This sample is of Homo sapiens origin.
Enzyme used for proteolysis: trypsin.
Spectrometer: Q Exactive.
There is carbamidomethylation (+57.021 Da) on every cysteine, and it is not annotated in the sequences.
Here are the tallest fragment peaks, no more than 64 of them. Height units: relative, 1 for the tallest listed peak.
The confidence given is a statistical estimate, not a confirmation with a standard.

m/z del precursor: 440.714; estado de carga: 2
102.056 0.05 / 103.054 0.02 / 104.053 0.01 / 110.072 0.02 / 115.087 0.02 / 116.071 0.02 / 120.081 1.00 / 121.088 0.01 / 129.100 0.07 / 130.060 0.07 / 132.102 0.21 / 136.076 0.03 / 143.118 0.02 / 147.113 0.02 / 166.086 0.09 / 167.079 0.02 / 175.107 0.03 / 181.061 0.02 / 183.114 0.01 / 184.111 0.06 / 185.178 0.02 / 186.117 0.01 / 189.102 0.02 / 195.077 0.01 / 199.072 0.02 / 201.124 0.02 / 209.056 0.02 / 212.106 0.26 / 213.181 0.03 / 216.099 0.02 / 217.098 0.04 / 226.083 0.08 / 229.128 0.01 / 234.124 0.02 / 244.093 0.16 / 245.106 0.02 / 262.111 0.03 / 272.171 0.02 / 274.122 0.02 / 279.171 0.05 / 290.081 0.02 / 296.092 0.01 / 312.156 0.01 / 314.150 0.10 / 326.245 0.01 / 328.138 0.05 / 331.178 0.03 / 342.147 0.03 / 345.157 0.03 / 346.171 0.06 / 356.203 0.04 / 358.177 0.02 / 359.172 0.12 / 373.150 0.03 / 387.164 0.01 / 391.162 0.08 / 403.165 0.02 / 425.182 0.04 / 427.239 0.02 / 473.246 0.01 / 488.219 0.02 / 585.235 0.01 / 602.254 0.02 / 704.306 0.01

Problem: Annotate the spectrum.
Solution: 120.081 is imm. F; 132.102 is y1; 244.093 is b2; 359.172 is int. NFP; 391.162 is b3; 226.083 is b2-18; 102.056 is a1; 279.171 is y2; 373.150 is b3-18; 488.219 is b4; 602.254 is b5; 216.099 is a2; 585.235 is b5-17

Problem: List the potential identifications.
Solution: ENFPNFL
Match probability: 0.95

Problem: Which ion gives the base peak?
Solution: The ion at m/z 120.081 is imm. F, corresponding to the immonium ion of phenylalanine.